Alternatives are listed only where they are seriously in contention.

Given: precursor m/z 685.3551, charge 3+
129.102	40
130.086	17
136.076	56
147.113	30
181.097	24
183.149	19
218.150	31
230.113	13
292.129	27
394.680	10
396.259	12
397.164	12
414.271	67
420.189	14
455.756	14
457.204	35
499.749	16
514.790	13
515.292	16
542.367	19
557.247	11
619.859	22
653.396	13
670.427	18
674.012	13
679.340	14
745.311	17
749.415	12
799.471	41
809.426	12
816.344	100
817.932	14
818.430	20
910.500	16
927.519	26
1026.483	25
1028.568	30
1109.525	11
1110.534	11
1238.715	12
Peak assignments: 147.113 is y1 +K, 218.150 is y2 +A, 414.271 is y4 +PV, 542.367 is y5 +K, 670.427 is y6 +Q, 799.471 is y7 +E, 927.519 is y8 +Q, 1028.568 is y9 +T, 514.790 is y9++, 1238.715 is y11 +PL, 619.859 is y11++, 749.415 is y14++ +GMA, 817.932 is y15++ +H, 292.129 is b2 +YQ, 420.189 is b3 +Q, 557.247 is b4 +H, 745.311 is b6 +GM, 816.344 is b7 +A, 457.204 is b8++ +P, 1026.483 is b9 +L, 129.102 is y1-H2O, 130.086 is y1-NH3, 396.259 is y4-H2O, 653.396 is y6-NH3, 910.500 is y8-NH3, 455.756 is y8-NH3++, 809.426 is y15-NH3++, 1109.525 is b10-H2O, 230.113 is int. TQ, 397.164 is int. HGMA, 136.076 is immonium Y, 515.292 is y9++ isotope, 818.430 is y15++ isotope, 1110.534 is b10-H2O isotope
Candidate peptides:
- YQQHGMAPLTQEQKPVAK, 99%
Mods: none | Elemental formula: C90H144N26O27S | Calculated mass: 2053.0415 Da | Precursor error: +1.0 ppm | Matched intensity: 90% | Backbone bonds with an ion: 14 of 17 | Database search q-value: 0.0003 | Protein: Cell division protein FtsZ (ftsZ, P0A9A8) | Organism: Escherichia coli | Neutral mass: 2053.043 Da | Order taken from the database: Y1-Q2, G5-M6, P15-V16

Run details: Organisms in this study: Escherichia coli and Saccharomyces cerevisiae. The sample: material: recombinant Trx-Pol32 RBM (aa 248-264) fusion protein expressed in E. coli; treatment: in vitro kinase reaction with TAP-tagged Cdc7. Digestion enzyme: trypsin. Fragment spectra were generated by HCD and measured on Orbitrap Exploris 480.